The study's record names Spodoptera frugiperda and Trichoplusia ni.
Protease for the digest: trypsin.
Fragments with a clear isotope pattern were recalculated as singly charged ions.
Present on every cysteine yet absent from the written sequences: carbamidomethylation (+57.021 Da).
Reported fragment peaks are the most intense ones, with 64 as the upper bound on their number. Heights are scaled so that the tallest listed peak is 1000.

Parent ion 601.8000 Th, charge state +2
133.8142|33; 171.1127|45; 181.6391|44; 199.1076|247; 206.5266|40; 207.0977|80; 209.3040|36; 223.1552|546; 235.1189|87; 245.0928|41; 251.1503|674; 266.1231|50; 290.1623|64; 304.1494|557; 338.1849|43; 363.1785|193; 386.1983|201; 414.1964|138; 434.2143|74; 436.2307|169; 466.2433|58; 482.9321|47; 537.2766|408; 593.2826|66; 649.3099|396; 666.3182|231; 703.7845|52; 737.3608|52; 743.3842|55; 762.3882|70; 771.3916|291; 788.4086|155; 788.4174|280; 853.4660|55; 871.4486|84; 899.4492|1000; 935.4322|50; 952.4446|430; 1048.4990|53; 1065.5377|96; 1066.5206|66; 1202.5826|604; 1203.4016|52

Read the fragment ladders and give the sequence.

Neutral precursor mass: 1201.585 Da, from m/z 601.8000 at charge 2+.

Take water plus a proton (19.018) as the start and read the y series from the C-terminus:
y2 207.0977: +188.0799 = a gap that could be G + M, or S + T
y3 304.1494: +97.0517 = P
y? 666.3182: +362.1688 = an unread stretch
y? 737.3608: +71.0426 = A
y? 952.4446: +215.0838 = a gap that could be N + T, or Q + S
y? 1065.5377: +113.0931 = L/I
Taking the last y ion from MH+ leaves 137.06 = H

b ions, from the N-terminus, starting at a proton (1.007):
b2 251.1503: +250.1430 = a gap that could be H + L/I
b3 338.1849: +87.0346 = S
b4 466.2433: +128.0584 = Q
b5 537.2766: +71.0333 = A
b7 771.3916: +234.1150 = a gap that could be A + Y, or F + S, or H + P
b8 899.4492: +128.0576 = Q
The gap from the last b ion to the whole peptide (MH+, less water) is 285.13, which corresponds to a gap that could be E + R, or V + W

Sequence with mass gaps: HLSQA{234.1150}QP{188.0799}. Each L may be isoleucine.

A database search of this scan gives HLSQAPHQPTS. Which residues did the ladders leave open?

- PH: calculated 234.112, observed 234.1150
- TS: calculated 188.080, observed 188.0799
Calculated mass 1201.584 Da; observed 1201.585 Da.

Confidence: 0.99
Peak identities: 171.1127 is int. PT-CO, 199.1076 is int. PT, 207.0977 is y2+, 223.1552 is a2+, 235.1189 is int. PH, 251.1503 is b2+, 266.1231 is int. HQ, 304.1494 is y3+, 338.1849 is b3+, 363.1785 is int. PHQ, 386.1983 is b7++, 414.1964 is y4-H2O+, 434.2143 is int. QAPH, 466.2433 is b4+, 537.2766 is b5+, 593.2826 is precursor-NH3++, 666.3182 is y6+, 737.3608 is y7+, 771.3916 is b7+, 871.4486 is a8+, 899.4492 is b8+, 935.4322 is y9-NH3+, 952.4446 is y9+, 1048.4990 is y10-NH3+, 1065.5377 is y10+